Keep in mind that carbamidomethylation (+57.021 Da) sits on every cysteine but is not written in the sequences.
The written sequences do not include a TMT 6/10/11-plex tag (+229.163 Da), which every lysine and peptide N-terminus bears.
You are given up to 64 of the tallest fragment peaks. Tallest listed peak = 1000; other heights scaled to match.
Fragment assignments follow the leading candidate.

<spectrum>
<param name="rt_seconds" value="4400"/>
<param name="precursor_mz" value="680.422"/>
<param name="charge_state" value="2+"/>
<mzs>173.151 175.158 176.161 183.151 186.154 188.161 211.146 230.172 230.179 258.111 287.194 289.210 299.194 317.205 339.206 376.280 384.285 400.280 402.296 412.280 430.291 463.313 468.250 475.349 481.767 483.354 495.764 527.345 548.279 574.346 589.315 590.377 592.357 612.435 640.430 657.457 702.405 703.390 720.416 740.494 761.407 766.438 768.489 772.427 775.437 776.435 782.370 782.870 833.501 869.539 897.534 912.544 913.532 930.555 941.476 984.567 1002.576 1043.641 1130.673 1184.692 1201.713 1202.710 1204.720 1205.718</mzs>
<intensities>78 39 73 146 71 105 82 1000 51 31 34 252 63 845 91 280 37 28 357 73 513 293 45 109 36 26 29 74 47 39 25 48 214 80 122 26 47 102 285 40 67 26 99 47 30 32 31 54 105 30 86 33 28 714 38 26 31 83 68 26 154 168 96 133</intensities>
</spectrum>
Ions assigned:
int. LP-28 183.151
int. LP 211.146
cleaved tag 230.172
int. QE 258.111
a1 289.210
b1 317.205
int. PIQ 339.206
y1 376.280
a2 402.296
b2-18 412.280
b2 430.291
y2 463.313
int. PIQE 468.250
b3 527.345
y3-18 574.346
y3 592.357
a4 612.435
b4 640.430
y4-18 702.405
y4-17 703.390
y4 720.416
a5 740.494
b5 768.489
y5 833.501
a6 869.539
b6 897.534
y6-18 912.544
y6-17 913.532
y6 930.555
b7 984.567
y7 1043.641
ID: SLPIQESK (0.99)
Mods: only the fixed ones; Formula: C55[13C]8H108N12[15N]2O18; Share of listed intensity explained: 76%; From protein: Orn/Lys/Arg decarboxylase major region (Dhaf_0181, B8FZG6); Protein's organism: Desulfitobacterium hafniense; Precursor neutral mass: 1358.829 Da

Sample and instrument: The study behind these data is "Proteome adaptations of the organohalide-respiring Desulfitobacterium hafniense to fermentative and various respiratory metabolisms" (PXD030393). The sample derives from Desulfitobacterium hafniense DCB-2. Sample conditions: strain: DCB-2; material: cells; extract: OFF-Gel peptide fraction; fraction: 07. Peptides were produced with trypsin as the protease. Instrument = Orbitrap Fusion Lumos; fragmentation = HCD.